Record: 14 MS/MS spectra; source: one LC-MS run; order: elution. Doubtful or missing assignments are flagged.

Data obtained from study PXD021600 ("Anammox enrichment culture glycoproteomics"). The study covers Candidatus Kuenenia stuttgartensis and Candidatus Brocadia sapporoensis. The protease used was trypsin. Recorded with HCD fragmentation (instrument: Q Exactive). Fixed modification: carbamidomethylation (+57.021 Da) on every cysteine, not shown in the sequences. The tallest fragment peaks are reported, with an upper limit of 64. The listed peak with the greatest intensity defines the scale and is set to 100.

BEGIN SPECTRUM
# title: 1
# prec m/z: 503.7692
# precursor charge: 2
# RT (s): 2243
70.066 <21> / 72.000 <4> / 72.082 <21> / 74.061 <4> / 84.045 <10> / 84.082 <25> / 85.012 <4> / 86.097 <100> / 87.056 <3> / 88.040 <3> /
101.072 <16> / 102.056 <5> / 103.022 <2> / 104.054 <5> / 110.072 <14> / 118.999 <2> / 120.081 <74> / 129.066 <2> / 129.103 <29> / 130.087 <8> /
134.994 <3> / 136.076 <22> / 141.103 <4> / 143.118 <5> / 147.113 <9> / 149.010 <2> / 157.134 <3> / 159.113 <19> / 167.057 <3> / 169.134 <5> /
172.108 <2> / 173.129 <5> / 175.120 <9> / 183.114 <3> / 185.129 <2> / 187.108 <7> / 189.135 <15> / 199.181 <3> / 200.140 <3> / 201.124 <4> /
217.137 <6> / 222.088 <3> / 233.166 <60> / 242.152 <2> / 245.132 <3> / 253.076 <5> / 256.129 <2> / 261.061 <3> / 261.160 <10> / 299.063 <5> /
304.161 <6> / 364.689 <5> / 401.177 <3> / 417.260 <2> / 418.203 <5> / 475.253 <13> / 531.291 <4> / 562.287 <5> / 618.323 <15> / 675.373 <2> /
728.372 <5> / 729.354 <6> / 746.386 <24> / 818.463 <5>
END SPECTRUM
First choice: FIQSLNDR[Methyl]
Match confidence: 0.80
Could also be: FIQSLND[Methyl]R [0.10]
These differ only in where the modification sits.
Source protein: Putative membrane protein (KsCSTR_41540, Q1PXM7); Taxon: Kuenenia stuttgartiensis; Measured neutral mass: 1005.524 Da
Annotation, taking the likeliest candidate:
  86.097 imm L/I
  120.081 imm F
  233.166 a2
  746.386 y6
  101.072 imm Q
  618.323 y5
  189.135 y1
  261.160 b2
  84.045 imm Q-NH3
  729.354 y6-NH3
  304.161 y2
  364.689 y6-H2O 2+
  418.203 y3
  728.372 y6-H2O
  173.129 internal SL-CO
  201.124 internal SL
  531.291 y4
  87.056 imm N
  88.040 imm D
  401.177 y3-NH3
  183.114 internal SL-H2O
  172.108 y1-NH3
  242.152 internal IQ

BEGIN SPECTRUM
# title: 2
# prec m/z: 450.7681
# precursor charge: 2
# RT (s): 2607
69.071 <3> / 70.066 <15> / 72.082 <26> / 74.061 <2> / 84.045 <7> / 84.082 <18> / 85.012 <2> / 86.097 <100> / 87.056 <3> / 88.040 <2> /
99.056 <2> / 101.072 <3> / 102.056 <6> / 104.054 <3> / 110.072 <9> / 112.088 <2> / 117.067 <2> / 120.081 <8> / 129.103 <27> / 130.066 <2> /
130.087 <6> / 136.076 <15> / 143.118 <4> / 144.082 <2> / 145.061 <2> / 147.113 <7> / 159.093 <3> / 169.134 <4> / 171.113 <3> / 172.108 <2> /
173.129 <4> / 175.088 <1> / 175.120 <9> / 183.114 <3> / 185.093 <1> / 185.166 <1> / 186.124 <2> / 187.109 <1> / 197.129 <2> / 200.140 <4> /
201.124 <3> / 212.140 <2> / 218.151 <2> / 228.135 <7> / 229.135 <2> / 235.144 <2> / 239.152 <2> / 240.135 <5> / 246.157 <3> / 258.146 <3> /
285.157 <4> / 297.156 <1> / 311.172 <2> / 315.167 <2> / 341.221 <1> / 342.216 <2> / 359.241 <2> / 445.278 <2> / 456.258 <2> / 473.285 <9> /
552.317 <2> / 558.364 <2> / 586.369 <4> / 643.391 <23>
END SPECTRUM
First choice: GSIGINLGR[Methyl]
Match confidence: 0.75
Measured neutral mass: 899.522 Da
Annotation:
  86.097 imm L/I
  643.391 y6
  473.285 y4
  228.135 internal IN
  240.135 b3-H2O
  586.369 y5
  143.118 internal IG-CO
  200.140 internal IN-CO
  173.129 internal SI-CO
  285.157 internal GIN
  87.056 imm N
  201.124 internal SI
  246.157 y2
  171.113 internal IG
  258.146 b3
  183.114 internal SI-H2O
  145.061 b2
  359.241 y3
  117.067 a2
  456.258 y4-NH3
  172.108 y1-NH3
  315.167 b4
  342.216 y3-NH3
  341.221 internal INL
  297.156 b4-H2O

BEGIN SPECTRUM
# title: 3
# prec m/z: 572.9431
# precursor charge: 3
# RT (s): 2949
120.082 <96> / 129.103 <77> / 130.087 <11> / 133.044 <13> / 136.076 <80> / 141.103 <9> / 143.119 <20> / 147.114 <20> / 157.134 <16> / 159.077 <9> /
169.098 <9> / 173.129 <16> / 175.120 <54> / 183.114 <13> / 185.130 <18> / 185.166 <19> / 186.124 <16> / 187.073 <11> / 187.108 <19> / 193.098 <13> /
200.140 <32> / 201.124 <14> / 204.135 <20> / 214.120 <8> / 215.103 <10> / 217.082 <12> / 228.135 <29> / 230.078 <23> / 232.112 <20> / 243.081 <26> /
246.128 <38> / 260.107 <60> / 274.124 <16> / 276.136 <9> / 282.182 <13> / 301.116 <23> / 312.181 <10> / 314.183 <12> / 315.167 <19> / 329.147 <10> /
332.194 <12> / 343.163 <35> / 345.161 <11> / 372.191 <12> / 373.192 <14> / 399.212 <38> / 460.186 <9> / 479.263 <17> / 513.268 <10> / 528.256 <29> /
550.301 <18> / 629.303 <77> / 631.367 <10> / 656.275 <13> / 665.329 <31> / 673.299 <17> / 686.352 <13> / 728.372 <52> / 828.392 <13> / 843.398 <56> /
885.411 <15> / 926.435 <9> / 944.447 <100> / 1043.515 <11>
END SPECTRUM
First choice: VCLADNVTDVTESHR with an M+1 precursor
Match confidence: 0.99
Chemical formula: C69H114N22O27S; Cleavages seen: 11 of 14; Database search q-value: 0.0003; Source protein: Chaperone protein HtpG (HtpG, Q1PZN3); Taxon: Kuenenia stuttgartiensis; Measured neutral mass: 1715.807 Da (M+1 peak)
Annotation:
  944.447 y8
  629.303 y5
  260.107 b2
  843.398 y7
  175.120 y1
  728.372 y6
  399.212 y3
  528.256 y4
  301.116 internal ADN
  232.112 a2
  315.167 internal NVT
  673.299 b6
  373.192 b3
  656.275 b6-NH3
  133.044 imm C(cam)
  1043.515 y9
  345.161 internal CLA
  329.147 internal DNV
  312.181 y2
  460.186 internal CLAD
  926.435 y8-H2O

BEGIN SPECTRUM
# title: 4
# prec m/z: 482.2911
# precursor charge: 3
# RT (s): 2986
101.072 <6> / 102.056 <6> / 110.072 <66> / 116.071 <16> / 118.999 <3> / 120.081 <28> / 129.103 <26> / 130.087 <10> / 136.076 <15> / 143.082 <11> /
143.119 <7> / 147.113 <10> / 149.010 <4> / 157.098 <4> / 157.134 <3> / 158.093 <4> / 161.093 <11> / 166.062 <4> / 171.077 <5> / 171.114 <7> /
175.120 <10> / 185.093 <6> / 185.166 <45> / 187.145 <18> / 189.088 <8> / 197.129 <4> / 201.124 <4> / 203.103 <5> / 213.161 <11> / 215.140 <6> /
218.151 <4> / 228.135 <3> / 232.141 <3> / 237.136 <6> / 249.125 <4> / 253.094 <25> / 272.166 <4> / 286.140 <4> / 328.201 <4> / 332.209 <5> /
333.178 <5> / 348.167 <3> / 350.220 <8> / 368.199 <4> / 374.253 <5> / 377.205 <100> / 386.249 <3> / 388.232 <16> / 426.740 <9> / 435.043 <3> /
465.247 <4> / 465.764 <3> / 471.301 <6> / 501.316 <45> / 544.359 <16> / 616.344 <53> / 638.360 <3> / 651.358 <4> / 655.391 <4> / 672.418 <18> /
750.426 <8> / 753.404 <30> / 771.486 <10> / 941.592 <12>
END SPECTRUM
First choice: STTTIGLVQGLGK[Methyl]R
Match confidence: 0.40
Measured neutral mass: 1443.851 Da
Annotation:
  672.418 y6
  544.359 y5
  941.592 y9
  161.093 a2
  771.486 y7
  175.120 y1
  189.088 b2
  471.301 y9 2+
  101.072 imm Q
  374.253 y3
  171.077 b2-H2O
  328.201 y6-NH3 2+
  158.093 y1-NH3
  655.391 y6-NH3
  386.249 y7 2+

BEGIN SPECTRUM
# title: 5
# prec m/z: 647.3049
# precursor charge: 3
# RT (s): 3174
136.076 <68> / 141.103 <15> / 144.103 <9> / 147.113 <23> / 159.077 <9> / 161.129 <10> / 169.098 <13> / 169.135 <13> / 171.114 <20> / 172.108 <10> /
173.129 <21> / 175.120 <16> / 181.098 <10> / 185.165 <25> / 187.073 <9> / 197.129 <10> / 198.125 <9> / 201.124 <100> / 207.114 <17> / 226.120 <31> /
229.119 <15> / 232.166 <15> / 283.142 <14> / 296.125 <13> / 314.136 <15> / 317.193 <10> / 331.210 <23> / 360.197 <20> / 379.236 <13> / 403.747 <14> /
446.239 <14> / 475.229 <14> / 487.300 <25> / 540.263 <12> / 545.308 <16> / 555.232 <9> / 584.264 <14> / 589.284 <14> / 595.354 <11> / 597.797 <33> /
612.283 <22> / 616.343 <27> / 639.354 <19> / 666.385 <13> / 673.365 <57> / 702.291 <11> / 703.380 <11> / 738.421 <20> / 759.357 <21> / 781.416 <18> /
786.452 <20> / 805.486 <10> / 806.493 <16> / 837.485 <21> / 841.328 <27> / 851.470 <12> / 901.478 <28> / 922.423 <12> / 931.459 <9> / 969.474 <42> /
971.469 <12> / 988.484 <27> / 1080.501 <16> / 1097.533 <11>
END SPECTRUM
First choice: TCHGVDGNPTDLGEGLGAR[Methyl]
Match confidence: 0.35
Measured neutral mass: 1938.893 Da
Annotation:
  673.365 y7
  901.478 y9
  841.328 b8
  616.343 y6
  487.300 y5
  786.452 y8
  317.193 y3
  172.108 y1-NH3
  555.232 b5

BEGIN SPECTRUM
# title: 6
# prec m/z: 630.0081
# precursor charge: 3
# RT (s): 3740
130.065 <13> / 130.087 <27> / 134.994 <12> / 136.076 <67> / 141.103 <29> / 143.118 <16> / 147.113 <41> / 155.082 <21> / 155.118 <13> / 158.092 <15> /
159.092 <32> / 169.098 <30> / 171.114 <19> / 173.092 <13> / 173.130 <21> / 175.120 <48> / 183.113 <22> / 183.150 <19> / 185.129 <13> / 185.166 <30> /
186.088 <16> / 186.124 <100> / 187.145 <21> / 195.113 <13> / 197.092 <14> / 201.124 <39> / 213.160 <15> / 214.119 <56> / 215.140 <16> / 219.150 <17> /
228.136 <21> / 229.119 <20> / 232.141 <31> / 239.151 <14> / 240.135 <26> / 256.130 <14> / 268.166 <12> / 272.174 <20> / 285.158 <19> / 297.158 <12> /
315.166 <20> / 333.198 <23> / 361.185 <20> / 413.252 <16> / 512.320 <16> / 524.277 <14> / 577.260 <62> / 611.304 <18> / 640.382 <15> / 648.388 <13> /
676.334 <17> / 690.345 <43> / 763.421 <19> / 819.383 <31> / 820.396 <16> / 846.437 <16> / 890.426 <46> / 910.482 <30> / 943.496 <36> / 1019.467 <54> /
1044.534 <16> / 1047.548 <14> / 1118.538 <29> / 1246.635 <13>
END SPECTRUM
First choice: KANVVQKVEAELSEEGR with an M+2 precursor
Match confidence: 0.99
Chemical formula: C79H136N24O29; Cleavages seen: 12 of 16; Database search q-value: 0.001; Source protein: Strongly similar to cd1 nitrite reductase NirS (nirS, Q1Q4F5); Taxon: Kuenenia stuttgartiensis; Measured neutral mass: 1887.002 Da (M+2 peak)
Annotation:
  577.260 y5
  1019.467 y9
  175.120 y1
  890.426 y8
  690.345 y6
  232.141 y2
  819.383 y7
  1118.538 y10
  183.113 b2-NH3
  361.185 y3
  285.158 internal ANV
  763.421 b14 2+
  512.320 b5
  413.252 b4
  158.092 y1-NH3
  640.382 b6
  1246.635 y11
  297.158 b3-NH3

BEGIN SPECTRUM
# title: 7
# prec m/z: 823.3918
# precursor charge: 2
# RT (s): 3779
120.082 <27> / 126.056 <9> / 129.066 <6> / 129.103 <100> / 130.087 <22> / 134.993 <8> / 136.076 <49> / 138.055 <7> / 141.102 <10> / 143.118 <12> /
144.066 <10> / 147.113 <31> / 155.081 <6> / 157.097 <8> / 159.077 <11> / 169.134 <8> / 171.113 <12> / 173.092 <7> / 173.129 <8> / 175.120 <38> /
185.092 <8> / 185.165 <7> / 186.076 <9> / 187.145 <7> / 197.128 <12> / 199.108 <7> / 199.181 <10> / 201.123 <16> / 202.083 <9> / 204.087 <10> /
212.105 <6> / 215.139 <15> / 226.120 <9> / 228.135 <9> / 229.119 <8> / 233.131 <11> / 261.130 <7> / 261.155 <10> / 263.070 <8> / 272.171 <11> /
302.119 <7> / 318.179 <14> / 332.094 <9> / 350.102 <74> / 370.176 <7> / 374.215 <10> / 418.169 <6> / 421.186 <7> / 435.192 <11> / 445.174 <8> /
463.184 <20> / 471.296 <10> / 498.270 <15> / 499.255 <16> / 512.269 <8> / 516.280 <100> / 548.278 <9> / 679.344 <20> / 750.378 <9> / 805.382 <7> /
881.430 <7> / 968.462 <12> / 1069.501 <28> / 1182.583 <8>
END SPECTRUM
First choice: SDM[Oxidation]LITSMAYPTGNK with an M+1 precursor
Match confidence: 0.99
Chemical formula: C69H113N17O25S2; Cleavages seen: 11 of 14; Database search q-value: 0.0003; Measured neutral mass: 1644.769 Da (M+1 peak)
Annotation:
  516.280 y5
  129.103 y1-H2O
  350.102 b3
  136.076 imm Y
  147.113 y1
  1069.501 y10
  130.087 y1-NH3
  463.184 b4
  679.344 y6
  499.255 y5-NH3
  215.139 internal IT
  498.270 y5-H2O
  318.179 y3
  171.113 internal PT-CO
  197.128 internal IT-H2O
  968.462 y9
  233.131 internal M[Oxidation]L-CO
  159.077 internal TG
  435.192 a4
  261.155 y2
  750.378 y7
  332.094 b3-H2O
  512.269 b5-CH4SO
  1182.583 y11
  263.070 internal DM[Oxidation]
  445.174 b4-H2O
  187.145 internal IT-CO
  370.176 internal PTGN
  261.130 internal M[Oxidation]L
  199.108 internal PT
  881.430 y8

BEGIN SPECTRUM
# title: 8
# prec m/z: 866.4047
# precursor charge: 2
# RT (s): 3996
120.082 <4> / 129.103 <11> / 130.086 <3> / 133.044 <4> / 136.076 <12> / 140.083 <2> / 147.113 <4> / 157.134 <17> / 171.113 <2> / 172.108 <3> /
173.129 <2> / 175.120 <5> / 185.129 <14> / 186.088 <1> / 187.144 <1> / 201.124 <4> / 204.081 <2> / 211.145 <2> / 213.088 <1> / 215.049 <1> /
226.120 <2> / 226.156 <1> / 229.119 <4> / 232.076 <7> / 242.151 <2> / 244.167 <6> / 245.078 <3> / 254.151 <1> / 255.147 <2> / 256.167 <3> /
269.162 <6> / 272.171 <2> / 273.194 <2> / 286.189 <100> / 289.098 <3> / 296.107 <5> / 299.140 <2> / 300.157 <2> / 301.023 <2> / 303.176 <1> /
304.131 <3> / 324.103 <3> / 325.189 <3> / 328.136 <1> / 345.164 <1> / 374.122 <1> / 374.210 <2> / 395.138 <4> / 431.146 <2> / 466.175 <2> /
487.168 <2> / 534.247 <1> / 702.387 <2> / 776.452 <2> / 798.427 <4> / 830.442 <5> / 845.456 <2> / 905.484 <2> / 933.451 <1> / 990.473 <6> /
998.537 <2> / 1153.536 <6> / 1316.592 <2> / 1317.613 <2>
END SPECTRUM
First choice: no reliable match
Measured neutral mass: 1730.795 Da

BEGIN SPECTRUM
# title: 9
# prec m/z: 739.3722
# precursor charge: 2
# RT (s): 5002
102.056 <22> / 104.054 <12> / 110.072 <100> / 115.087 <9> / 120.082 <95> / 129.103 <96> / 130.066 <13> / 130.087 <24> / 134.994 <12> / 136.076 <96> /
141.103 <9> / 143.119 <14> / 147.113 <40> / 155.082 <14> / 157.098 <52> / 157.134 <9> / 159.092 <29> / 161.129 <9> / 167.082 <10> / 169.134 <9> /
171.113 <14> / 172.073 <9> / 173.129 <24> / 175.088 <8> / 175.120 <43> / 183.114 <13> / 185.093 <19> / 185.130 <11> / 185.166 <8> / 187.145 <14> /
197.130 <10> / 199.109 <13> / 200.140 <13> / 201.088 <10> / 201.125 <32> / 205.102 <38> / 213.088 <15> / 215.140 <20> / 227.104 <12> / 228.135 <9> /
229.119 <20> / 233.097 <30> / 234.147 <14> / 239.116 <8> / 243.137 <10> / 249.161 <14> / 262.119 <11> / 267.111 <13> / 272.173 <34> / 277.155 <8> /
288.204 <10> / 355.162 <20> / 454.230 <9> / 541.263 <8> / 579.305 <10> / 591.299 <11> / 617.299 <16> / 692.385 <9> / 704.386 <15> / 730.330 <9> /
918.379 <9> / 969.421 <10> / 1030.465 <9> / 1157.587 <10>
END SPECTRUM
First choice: TMSPEQVIEEVSK with an M+1 precursor
Match confidence: 0.75
Measured neutral mass: 1476.730 Da (M+1 peak)
Annotation:
  129.103 y1-H2O
  147.113 y1
  205.102 a2
  233.097 b2
  130.087 y1-NH3
  102.056 imm E
  704.386 y6
  234.147 y2
  104.054 imm M
  591.299 y5
  1157.587 y10
  579.305 y10 2+

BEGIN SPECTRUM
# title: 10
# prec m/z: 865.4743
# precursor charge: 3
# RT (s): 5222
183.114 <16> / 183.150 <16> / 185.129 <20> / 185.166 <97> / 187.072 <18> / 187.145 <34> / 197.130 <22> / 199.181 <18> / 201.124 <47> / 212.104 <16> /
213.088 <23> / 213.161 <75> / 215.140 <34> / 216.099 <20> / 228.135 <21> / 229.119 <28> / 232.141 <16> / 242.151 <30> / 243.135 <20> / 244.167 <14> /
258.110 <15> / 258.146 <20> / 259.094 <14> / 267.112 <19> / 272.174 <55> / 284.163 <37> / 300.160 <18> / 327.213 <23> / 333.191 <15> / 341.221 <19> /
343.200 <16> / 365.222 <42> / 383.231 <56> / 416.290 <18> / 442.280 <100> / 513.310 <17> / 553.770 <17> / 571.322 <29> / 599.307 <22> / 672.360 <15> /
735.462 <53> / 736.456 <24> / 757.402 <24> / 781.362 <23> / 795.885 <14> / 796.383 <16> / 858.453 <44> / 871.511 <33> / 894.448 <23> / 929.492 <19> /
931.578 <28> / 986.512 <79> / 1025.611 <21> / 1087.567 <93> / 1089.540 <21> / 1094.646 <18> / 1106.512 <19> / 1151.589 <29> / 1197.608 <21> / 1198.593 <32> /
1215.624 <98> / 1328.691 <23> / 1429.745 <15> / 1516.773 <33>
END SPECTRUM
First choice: EHLSEQGIETVIYYPVPLHLQK with an M+1 precursor
Match confidence: 0.45
Measured neutral mass: 2593.401 Da (M+1 peak)
Annotation:
  1215.624 b21-NH3 2+
  735.462 y6
  1151.589 b20-NH3 2+
  931.578 y8
  894.448 b8
  781.362 b7
  258.146 y2-NH3
  1106.512 b10-H2O
  267.112 b2
  1094.646 y9
  553.770 b10-H2O 2+

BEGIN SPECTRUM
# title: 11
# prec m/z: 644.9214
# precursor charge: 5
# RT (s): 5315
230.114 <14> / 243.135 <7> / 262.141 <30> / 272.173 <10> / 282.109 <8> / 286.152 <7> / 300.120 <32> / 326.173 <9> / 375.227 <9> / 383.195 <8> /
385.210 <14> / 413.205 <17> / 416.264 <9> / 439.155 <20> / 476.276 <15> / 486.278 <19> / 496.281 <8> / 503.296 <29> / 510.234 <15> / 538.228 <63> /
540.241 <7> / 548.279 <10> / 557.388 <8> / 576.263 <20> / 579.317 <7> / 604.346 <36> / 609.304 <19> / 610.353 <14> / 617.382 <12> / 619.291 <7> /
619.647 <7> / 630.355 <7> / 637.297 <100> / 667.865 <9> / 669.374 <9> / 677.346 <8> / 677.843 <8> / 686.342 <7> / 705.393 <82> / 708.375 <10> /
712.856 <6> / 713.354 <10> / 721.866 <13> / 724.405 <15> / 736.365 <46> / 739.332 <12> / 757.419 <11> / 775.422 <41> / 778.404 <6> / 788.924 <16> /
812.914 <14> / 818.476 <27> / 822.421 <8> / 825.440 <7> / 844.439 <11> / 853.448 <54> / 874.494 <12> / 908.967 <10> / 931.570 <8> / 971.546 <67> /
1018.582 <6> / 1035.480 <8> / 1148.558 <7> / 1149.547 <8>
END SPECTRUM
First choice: HGEDVVVPSDIYYGGPSGTTSQPVEGLTLDK with an M+3 precursor
Match confidence: 0.90
Chemical formula: C141H217N35O51; Cleavages seen: 12 of 30; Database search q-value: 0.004; Source protein: Hydrazine synthase subunit alpha (kuste2861, Q1Q0T2); Taxon: Kuenenia stuttgartiensis; Measured neutral mass: 3219.571 Da (M+3 peak)
Annotation:
  637.297 b6
  971.546 y9
  538.228 b5
  736.365 b7
  775.422 y7
  300.120 internal PSD
  262.141 y2
  439.155 b4
  486.278 y9 2+
  609.304 a6
  413.205 internal PSDI
  510.234 a5
  476.276 y4
  874.494 y8
  739.332 internal PSDIYY
  757.419 y7-H2O
  708.375 a7
  326.173 internal PVE
  375.227 y3
  282.109 internal PSD-H2O
  496.281 internal PVEGL
  1035.480 b10
  383.195 internal PVEG
  619.291 b6-H2O
  1148.558 b11

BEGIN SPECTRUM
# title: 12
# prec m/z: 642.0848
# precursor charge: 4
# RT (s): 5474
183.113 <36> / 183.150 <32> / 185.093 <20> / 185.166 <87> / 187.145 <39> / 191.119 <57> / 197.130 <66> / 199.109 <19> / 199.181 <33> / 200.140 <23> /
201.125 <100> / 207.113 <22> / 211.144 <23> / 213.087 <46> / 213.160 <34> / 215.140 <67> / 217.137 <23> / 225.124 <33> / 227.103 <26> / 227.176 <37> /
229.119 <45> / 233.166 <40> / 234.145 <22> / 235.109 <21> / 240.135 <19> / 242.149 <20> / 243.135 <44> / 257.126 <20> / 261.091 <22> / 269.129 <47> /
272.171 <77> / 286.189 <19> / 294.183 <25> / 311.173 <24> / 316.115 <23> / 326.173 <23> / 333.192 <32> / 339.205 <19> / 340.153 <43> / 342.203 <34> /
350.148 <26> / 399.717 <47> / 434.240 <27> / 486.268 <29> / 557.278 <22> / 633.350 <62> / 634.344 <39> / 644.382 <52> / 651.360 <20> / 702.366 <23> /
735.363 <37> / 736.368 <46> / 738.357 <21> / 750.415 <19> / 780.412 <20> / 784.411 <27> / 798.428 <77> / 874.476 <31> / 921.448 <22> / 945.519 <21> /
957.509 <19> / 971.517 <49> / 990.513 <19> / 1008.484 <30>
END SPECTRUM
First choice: RKTEAPDVESFVFSPTEPLTWK with an M+1 precursor
Match confidence: 0.85
Chemical formula: C118H178N28O36; Cleavages seen: 7 of 21; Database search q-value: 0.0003; Measured neutral mass: 2564.310 Da (M+1 peak)
Annotation:
  644.382 y5
  971.517 y8
  399.717 b7 2+
  333.192 y2
  874.476 y7
  486.268 y8 2+
  434.240 y3
  557.278 b10 2+
  780.412 b7-H2O

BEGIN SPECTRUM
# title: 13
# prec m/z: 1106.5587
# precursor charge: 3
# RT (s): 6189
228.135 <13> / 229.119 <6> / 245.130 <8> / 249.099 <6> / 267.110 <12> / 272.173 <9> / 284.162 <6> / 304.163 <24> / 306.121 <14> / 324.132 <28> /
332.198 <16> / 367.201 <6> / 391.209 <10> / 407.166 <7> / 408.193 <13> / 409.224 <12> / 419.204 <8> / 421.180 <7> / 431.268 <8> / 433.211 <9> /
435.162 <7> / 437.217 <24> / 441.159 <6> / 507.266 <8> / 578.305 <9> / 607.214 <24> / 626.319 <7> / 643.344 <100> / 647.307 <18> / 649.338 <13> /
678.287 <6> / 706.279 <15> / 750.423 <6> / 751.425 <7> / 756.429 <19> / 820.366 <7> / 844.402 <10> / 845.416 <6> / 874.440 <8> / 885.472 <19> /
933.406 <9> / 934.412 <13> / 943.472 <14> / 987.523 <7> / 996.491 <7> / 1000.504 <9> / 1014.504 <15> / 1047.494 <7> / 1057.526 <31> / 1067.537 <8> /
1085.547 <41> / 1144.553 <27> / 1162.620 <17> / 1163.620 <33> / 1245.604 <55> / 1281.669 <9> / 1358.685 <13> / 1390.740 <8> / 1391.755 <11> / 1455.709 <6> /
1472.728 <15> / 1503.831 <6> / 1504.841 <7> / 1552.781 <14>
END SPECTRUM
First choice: EHGIPFYVAAPVSTFDLNITSGDEIPIEER with an M+1 precursor
Match confidence: 0.99
Chemical formula: C150H226N36O49; Cleavages seen: 18 of 29; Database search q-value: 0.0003; Source protein: Methylthioribose-1-phosphate isomerase (mtnA, A0A2C9CD35); Taxon: Kuenenia stuttgartiensis; Measured neutral mass: 3316.654 Da (M+1 peak)
Annotation:
  643.344 y5
  1245.604 y11
  1085.547 b10
  1057.526 y9
  324.132 b3
  1144.553 y10
  304.163 y2
  437.217 b4
  756.429 y6
  885.472 y7
  647.307 internal PVSTFD
  1472.728 y13
  1014.504 b9
  306.121 b3-H2O
  943.472 b8
  408.193 internal PFY
  228.135 internal LN
  1358.685 y12
  649.338 internal PFYVAA
  409.224 a4
  267.110 b2
  844.402 b7
  1000.504 y8
  1281.669 b12
  245.130 internal PF
  419.204 b4-H2O
  1067.537 b10-H2O
  507.266 internal PFYV
  626.319 y5-NH3
  996.491 b9-H2O
  284.162 internal PVS
  249.099 b2-H2O
  1455.709 y13-NH3
  229.119 internal DL

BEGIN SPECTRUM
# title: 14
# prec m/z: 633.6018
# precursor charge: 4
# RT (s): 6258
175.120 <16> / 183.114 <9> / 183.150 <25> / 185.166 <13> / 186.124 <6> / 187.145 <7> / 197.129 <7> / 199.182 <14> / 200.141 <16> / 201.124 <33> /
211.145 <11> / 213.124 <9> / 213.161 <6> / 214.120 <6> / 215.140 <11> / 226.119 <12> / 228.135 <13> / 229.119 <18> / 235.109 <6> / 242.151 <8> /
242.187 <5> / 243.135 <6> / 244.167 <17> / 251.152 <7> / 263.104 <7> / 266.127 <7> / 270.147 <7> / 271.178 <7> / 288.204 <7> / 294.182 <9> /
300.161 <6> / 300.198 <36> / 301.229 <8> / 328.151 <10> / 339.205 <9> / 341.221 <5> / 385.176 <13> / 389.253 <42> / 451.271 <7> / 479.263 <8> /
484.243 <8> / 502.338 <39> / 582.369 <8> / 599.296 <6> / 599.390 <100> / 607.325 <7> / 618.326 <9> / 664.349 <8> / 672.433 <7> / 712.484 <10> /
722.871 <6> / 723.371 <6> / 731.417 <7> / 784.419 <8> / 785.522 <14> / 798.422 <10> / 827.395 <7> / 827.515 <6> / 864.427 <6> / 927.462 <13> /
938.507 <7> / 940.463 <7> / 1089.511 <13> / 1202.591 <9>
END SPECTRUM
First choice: IDIHQGYFDLKNLFDLPLTVR[Methyl]
Match confidence: 0.60
Measured neutral mass: 2530.378 Da
Annotation:
  599.390 y5
  389.253 y3
  502.338 y4
  300.198 y5 2+
  201.124 a2
  183.150 internal LP-CO
  229.119 b2
  200.141 internal NL-CO
  1089.511 b9
  228.135 internal NL
  215.140 internal LT
  211.145 internal LP
  712.484 y6
  1202.591 b10
  664.349 b6
  582.369 y5-NH3
  479.263 b4
  251.152 internal IH
  288.204 y2
  271.178 y2-NH3
  197.129 internal LT-H2O
  187.145 internal LT-CO
  607.325 b5
  263.104 internal FD
  451.271 a4
  827.395 b7
  266.127 internal HQ
  827.515 y7
  723.371 b12 2+ iso1
  235.109 internal FD-CO
  722.871 b12 2+
  186.124 y3-H2O 2+
  242.187 internal LK